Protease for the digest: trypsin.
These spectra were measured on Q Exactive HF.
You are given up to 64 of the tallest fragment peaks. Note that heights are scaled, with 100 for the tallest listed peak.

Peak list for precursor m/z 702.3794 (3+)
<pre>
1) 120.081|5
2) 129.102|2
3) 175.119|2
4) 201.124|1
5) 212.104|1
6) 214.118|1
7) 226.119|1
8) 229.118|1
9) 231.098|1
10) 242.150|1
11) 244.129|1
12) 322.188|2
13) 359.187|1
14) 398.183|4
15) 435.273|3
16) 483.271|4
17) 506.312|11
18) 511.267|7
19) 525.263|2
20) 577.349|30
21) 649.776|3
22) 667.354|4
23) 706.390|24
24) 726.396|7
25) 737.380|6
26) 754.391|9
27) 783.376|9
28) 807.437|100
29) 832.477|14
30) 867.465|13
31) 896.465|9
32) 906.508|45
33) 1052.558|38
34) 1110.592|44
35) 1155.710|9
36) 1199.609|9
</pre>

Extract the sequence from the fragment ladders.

The precursor ion (m/z 702.3794, charge 3+) has a neutral mass of 2104.116 Da.

Stepping through the y ions from the C-terminus, beginning from water plus a proton (19.018):
y1 175.119: +156.101 = R
y2 322.188: +147.069 = F
y3 435.273: +113.085 = L/I
y4 506.312: +71.039 = A
y5 577.349: +71.037 = A
y6 706.390: +129.041 = E
y7 807.437: +101.047 = T
y8 906.508: +99.071 = V
y10 1110.592: +204.084 = a mass that would fit F + G
Last y -> MH+ (whole peptide): 994.53 = an unassigned stretch

From a start of one proton (1.007), the b ions read from the N-terminal end:
b2 244.129: +243.122 = a mass that would fit D + K, or R + S
b? 754.391: +510.262 = an unassigned stretch
b? 867.465: +113.074 = L/I
b? 1052.558: +185.093 = a mass that would fit A + N, or G + Q
b? 1199.609: +147.051 = F

Across the two ladders, b 867.465 to the complement of y 1110.592: 128.07 = Q
Across the two ladders, b 1052.558 to the complement of y 1110.592: 57.02 = G

Together the steps give <243.122><510.262>LQGFVTEAALFR, with each open stretch written as its mass. Read L as L or I.

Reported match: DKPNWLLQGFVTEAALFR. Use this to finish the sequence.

243.122 Da is DK, whose residues add up to 243.122.
510.262 Da is PNWL, whose residues add up to 510.259.
The peptide's calculated mass is 2104.111 Da.

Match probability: 0.99
Matched peaks:
  807.437 y_7
  906.508 y_8
  1110.592 y_10
  1052.558 b_9
  577.349 y_5
  706.390 y_6
  867.465 b_7
  506.312 y_4
  1199.609 b_10
  754.391 b_6
  726.396 a_6
  511.267 internal PNWL
  120.081 immonium F
  398.183 internal PNW
  435.273 y_3
  175.119 y_1
  322.188 y_2
  226.119 b_2-H2O
  201.124 internal VT
  212.104 internal PN
  231.098 internal TE
  244.129 b_2
  242.150 internal LQ